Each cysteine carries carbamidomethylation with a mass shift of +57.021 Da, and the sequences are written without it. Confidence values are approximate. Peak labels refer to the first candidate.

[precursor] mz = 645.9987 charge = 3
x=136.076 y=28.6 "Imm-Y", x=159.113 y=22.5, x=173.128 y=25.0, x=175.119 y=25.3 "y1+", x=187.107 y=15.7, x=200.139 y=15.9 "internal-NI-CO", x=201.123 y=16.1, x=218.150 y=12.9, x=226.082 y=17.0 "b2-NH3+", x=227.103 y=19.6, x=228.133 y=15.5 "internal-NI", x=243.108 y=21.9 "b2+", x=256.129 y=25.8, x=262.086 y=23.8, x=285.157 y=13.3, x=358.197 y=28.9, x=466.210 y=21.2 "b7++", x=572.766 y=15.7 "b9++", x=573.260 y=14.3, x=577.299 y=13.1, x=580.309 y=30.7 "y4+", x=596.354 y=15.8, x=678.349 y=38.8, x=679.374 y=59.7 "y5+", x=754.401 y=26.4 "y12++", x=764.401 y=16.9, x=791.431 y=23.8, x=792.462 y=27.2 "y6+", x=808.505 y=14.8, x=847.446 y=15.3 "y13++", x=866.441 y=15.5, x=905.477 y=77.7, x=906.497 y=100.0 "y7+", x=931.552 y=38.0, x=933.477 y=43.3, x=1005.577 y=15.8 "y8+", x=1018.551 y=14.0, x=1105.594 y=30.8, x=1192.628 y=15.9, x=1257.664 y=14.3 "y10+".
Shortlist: {"NQWHIDHVNIVEYIR": "99%"}
Mods: none | Theoretical neutral mass: 1934.9751 Da | Bond coverage: 9 of 14 | Organism: Nasonia vitripennis | Observed mass: 1934.974 Da | Residues the ladder does not order: N1-Q2, H4-I5, D6-H7, E12-I14

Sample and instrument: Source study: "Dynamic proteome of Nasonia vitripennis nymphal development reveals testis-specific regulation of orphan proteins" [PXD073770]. The sample derives from Nasonia vitripennis. Proteolytic enzyme: trypsin. Spectra were acquired on Q Exactive HF.